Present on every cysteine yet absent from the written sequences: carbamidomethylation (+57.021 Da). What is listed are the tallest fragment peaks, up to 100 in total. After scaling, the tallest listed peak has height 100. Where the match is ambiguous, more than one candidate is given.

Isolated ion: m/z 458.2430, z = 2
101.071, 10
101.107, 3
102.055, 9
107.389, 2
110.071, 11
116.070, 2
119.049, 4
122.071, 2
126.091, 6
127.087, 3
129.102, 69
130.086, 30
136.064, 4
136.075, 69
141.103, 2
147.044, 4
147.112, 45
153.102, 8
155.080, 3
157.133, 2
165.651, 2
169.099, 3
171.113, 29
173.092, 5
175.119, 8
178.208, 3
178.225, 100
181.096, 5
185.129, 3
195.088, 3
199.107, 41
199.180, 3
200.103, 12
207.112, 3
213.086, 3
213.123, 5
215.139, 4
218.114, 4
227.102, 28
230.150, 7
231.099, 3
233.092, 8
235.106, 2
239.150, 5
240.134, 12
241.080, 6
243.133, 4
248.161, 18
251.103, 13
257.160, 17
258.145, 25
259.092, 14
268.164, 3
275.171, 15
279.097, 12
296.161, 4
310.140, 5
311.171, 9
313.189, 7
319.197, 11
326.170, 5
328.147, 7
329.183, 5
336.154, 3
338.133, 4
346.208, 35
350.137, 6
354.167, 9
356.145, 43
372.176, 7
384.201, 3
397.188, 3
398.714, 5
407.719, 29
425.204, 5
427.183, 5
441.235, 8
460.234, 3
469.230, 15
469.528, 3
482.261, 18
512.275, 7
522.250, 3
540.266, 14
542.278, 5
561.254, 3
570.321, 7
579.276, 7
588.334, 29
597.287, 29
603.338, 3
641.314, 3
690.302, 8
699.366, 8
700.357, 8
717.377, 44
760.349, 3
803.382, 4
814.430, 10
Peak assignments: 101.071 -> Q immonium | 101.107 -> K immonium | 102.055 -> E immonium | 129.102 -> y1-H2O | 130.086 -> y1-NH3 | 147.112 -> y1 | 171.113 -> a2 | 181.096 -> b2-H2O | 199.107 -> b2 | 230.150 -> y4 2+ | 257.160 -> y2-H2O | 258.145 -> y2-NH3 | 275.171 -> y2 | 310.140 -> b3-H2O | 313.189 -> int. IAQ | 328.147 -> b3 | 329.183 -> y3-NH3 | 338.133 -> int. PEE-H2O | 346.208 -> y3 | 354.167 -> int. EEI-H2O | 356.145 -> int. PEE | 372.176 -> int. EEI | 398.714 -> y7-H2O 2+ | 407.719 -> y7 2+ | 469.230 -> int. PEEI | 540.266 -> int. PEEIA | 570.321 -> y5-H2O | 588.334 -> y5 | 641.314 -> b6 | 699.366 -> y6-H2O | 700.357 -> y6-NH3 | 717.377 -> y6 | 814.430 -> y7
Top candidate: TPEEIAQK
P(correct): 0.99
PTMs: none
Formula: C39H66N10O15
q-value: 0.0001
Residues whose order the peaks leave open: none

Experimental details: The sample comes from Arabidopsis thaliana. Proteins were proteolysed with trypsin. Ions fragmented via HCD.